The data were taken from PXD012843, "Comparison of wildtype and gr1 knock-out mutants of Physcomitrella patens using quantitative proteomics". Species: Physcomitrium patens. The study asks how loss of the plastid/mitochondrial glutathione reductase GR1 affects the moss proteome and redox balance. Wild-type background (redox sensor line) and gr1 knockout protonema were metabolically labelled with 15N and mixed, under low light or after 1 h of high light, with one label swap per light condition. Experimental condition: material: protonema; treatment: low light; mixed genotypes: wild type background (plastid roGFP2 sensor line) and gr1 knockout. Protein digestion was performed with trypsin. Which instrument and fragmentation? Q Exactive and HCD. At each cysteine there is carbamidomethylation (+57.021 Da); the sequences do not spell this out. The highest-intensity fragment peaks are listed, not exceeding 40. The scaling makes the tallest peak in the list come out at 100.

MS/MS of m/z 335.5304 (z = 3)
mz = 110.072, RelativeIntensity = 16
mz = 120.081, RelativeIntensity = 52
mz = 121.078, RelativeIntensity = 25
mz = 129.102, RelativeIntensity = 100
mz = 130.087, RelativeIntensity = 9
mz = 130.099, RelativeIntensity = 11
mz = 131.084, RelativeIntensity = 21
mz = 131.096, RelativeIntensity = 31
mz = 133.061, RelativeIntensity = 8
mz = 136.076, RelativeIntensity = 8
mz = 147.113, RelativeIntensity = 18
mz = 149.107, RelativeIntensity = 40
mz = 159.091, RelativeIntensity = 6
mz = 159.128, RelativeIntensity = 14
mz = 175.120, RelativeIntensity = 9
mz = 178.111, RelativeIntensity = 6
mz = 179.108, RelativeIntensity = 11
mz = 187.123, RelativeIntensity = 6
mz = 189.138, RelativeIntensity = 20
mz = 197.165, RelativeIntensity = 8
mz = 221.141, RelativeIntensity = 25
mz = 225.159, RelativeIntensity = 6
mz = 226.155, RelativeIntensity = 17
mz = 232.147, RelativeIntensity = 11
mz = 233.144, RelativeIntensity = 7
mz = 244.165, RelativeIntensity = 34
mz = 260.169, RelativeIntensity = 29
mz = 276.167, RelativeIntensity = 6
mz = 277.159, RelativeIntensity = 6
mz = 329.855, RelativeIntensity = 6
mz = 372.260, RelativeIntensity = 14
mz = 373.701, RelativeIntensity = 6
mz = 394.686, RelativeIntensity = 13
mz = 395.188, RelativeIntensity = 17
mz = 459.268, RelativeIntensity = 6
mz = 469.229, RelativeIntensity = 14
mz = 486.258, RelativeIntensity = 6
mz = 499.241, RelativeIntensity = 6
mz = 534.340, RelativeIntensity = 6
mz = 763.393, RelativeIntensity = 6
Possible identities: {"KLEDFKPK": "near certain, 99%"}
Mods: none
Monoisotopic mass: 1003.5702 Da
Matched intensity: 47%
Bond coverage: 5 of 7
Taxon: Physcomitrium patens
Precursor neutral mass: 1003.569 Da
Residues the ladder does not order: K1-L2, E3-D4
Interpreted peaks:
mz = 110.072, RelativeIntensity = 16, label = n/a
mz = 120.081, RelativeIntensity = 52, label = immonium F
mz = 121.078, RelativeIntensity = 25, label = n/a
mz = 129.102, RelativeIntensity = 100, label = y(1)-H2O+
mz = 130.087, RelativeIntensity = 9, label = y(1)-NH3+
mz = 130.099, RelativeIntensity = 11, label = n/a
mz = 131.084, RelativeIntensity = 21, label = n/a
mz = 131.096, RelativeIntensity = 31, label = n/a
mz = 133.061, RelativeIntensity = 8, label = n/a
mz = 136.076, RelativeIntensity = 8, label = n/a
mz = 147.113, RelativeIntensity = 18, label = y(1)+
mz = 149.107, RelativeIntensity = 40, label = n/a
mz = 159.091, RelativeIntensity = 6, label = n/a
mz = 159.128, RelativeIntensity = 14, label = n/a
mz = 175.120, RelativeIntensity = 9, label = n/a
mz = 178.111, RelativeIntensity = 6, label = n/a
mz = 179.108, RelativeIntensity = 11, label = n/a
mz = 187.123, RelativeIntensity = 6, label = n/a
mz = 189.138, RelativeIntensity = 20, label = n/a
mz = 197.165, RelativeIntensity = 8, label = n/a
mz = 221.141, RelativeIntensity = 25, label = n/a
mz = 225.159, RelativeIntensity = 6, label = b(2)-NH3+
mz = 226.155, RelativeIntensity = 17, label = y(2)-H2O+
mz = 232.147, RelativeIntensity = 11, label = n/a
mz = 233.144, RelativeIntensity = 7, label = n/a
mz = 244.165, RelativeIntensity = 34, label = y(2)+
mz = 260.169, RelativeIntensity = 29, label = y(4)++
mz = 276.167, RelativeIntensity = 6, label = n/a
mz = 277.159, RelativeIntensity = 6, label = n/a
mz = 329.855, RelativeIntensity = 6, label = parent-NH3+++
mz = 372.260, RelativeIntensity = 14, label = y(3)+
mz = 373.701, RelativeIntensity = 6, label = n/a
mz = 394.686, RelativeIntensity = 13, label = n/a
mz = 395.188, RelativeIntensity = 17, label = n/a
mz = 459.268, RelativeIntensity = 6, label = n/a
mz = 469.229, RelativeIntensity = 14, label = b(4)-NH3+
mz = 486.258, RelativeIntensity = 6, label = b(4)+
mz = 499.241, RelativeIntensity = 6, label = n/a
mz = 534.340, RelativeIntensity = 6, label = n/a
mz = 763.393, RelativeIntensity = 6, label = y(6)+